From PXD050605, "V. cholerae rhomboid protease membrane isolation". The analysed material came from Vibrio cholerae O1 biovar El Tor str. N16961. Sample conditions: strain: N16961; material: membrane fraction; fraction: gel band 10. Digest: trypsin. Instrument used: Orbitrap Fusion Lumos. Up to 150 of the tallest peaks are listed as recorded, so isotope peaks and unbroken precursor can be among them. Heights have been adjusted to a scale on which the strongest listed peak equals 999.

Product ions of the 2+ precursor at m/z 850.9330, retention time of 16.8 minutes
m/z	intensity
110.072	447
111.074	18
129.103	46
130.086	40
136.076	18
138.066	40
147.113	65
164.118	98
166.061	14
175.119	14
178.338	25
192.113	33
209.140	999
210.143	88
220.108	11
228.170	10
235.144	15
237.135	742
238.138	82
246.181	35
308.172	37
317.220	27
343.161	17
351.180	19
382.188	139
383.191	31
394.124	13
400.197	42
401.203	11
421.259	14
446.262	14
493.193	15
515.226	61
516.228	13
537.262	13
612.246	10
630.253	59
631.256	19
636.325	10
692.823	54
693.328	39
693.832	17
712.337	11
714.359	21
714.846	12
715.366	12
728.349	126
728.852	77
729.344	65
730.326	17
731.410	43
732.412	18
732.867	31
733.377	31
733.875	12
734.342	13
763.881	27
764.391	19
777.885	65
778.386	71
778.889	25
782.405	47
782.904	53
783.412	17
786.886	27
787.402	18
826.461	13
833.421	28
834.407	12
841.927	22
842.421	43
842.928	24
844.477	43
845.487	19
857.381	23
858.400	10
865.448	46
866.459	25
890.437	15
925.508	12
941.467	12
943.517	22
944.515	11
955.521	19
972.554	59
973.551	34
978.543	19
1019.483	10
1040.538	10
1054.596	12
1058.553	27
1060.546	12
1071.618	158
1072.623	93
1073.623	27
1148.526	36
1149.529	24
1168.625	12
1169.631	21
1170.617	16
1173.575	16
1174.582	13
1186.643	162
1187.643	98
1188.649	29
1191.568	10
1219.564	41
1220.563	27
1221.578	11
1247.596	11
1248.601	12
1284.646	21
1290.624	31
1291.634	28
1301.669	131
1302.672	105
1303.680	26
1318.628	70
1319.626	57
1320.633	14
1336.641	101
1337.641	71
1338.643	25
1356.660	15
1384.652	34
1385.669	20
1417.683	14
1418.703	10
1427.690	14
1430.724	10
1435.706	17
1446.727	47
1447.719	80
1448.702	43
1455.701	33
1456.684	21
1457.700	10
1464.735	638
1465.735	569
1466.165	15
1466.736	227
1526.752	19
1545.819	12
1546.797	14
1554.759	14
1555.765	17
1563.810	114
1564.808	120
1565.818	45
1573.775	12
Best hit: HVYDDVQLREEAVK
Conf.: 0.99
Lower-ranked matches: none found
PTMs: none | Molecular formula: C74H117N21O25 | Precursor error: -0.9 ppm | Cleavages seen: 12 of 13 | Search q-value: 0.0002
Matched peaks:
ion	m/z
H immonium	110.072
H immonium isotope	111.074
y1-H2O+	129.103
y1-NH3+	130.086
Y immonium	136.076
y1+	147.113
a2+	209.140
a2+ isotope	210.143
y2-H2O+	228.170
b2+	237.135
b2+ isotope	238.138
y2+	246.181
y3+	317.220
int. DVQ	343.161
b3-H2O+	382.188
b3-H2O+ isotope	383.191
int. YDD	394.124
b3+	400.197
b3+ isotope	401.203
y4+	446.262
int. VYDD	493.193
b4+	515.226
b4+ isotope	516.228
b5-H2O+	612.246
b5+	630.253
b5+ isotope	631.256
b11++	692.823
b11++ isotope	693.328
b11++ 2nd isotope	693.832
b12++	728.349
b12++ isotope	728.852
y6+	731.410
y6+ isotope	732.412
y12++	732.867
b13++	777.885
b13++ isotope	778.386
b13++ 2nd isotope	778.889
y13++	782.405
y13++ isotope	782.904
y13++ 2nd isotope	783.412
p-H2O++	841.927
p-NH3++	842.421
p-NH3++ isotope	842.928
b7+	857.381
y8-NH3+	955.521
y8+	972.554
y8+ isotope	973.551
y9-NH3+	1054.596
y9+	1071.618
y9+ isotope	1072.623
y9+ 2nd isotope	1073.623
y10-H2O+	1168.625
y10-NH3+	1169.631
y10+	1186.643
y10+ isotope	1187.643
y10+ 2nd isotope	1188.649
y11-NH3+	1284.646
y11+	1301.669
y11+ isotope	1302.672
y11+ 2nd isotope	1303.680
a11+	1356.660
b11+	1384.652
a12+	1427.690
y12-H2O+	1446.727
y12-NH3+	1447.719
b12+	1455.701
y12+	1464.735
y12+ isotope	1465.735
y12+ 2nd isotope	1466.736
b13+	1554.759
b13+ isotope	1555.765
y13+	1563.810
y13+ isotope	1564.808
y13+ 2nd isotope	1565.818